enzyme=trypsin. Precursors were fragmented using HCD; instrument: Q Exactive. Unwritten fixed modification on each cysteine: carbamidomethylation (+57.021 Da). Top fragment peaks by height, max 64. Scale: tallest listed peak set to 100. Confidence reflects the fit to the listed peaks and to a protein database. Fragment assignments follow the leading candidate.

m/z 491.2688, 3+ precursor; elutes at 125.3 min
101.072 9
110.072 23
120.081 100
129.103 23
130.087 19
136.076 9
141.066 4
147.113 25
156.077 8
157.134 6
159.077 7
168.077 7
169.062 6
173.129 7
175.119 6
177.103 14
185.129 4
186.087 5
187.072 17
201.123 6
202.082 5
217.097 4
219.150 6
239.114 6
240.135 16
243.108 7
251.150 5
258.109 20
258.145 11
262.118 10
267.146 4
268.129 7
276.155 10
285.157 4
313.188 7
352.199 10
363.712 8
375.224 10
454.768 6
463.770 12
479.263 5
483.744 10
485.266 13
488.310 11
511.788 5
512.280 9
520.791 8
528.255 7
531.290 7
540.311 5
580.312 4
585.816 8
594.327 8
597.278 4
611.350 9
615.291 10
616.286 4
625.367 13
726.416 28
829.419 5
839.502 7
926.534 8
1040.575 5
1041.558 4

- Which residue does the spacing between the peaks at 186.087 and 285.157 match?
  The distance between the peaks is 99.070, which fits the residue mass of valine (V), 99.068.

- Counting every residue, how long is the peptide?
  The peptide is 13 residues long.

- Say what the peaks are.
  y1+	147.11
y2+	276.16
y3+	375.22
y4+	488.31
y5+	625.37
y5++	313.19
y6+	726.42
y6++	363.71
y7+	839.50
y8+	926.53
y8++	463.77
y9+	1040.58
y9++	520.79
y10++	594.33
b2+	186.09
b3+	285.16
y1-H2O+	129.10
y1-NH3+	130.09
y2-H2O+	258.15
y8-H2O++	454.77
y9-H2O++	511.79
y9-NH3++	512.28
y10-NH3++	585.82
b2-H2O+	168.08
b2-NH3+	169.06
b3-H2O+	267.15
b3-NH3+	268.13
b5-H2O+	528.26
b6-H2O+	615.29
b8-H2O+	829.42
b9-H2O++	483.74
a1+	101.07
parent-H2O+++	485.27
internal SL-CO	173.13
internal SL	201.12
internal NS	202.08
internal TH	239.11
internal HI	251.15
internal FN	262.12
internal LTH	352.20
internal HIVE	479.26
imm H	110.07
imm F	120.08

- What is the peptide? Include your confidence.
  QGVFNSLTHIVEK
How sure: very high, 99%